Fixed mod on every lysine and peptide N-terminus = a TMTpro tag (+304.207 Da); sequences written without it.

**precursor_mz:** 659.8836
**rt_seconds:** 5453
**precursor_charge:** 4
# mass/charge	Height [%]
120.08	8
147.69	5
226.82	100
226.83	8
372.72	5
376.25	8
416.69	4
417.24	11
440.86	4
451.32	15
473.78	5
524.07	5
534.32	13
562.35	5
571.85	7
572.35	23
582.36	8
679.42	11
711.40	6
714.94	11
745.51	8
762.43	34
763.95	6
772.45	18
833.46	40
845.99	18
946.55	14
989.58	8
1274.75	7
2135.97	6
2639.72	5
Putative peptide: ATGLDALFDATIKEMK 60%; or ATGLDALFDATLKEMK 35%
Neutral mass: 2635.505 Da
Fragment matches under the best match: 451.32: y1, 582.36: y2, 711.40: y3, 572.35: y4²⁺, 679.42: y6²⁺, 714.94: y7²⁺, 772.45: y8²⁺, 845.99: y9²⁺, 376.25: b1, 534.32: b3, 762.43: b5, 833.46: b6, 946.55: b7, 763.95: y8-NH3²⁺, 562.35: int(KE), 120.08: imm F

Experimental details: enzyme=trypsin. What were the spectra measured on? Orbitrap Fusion Lumos.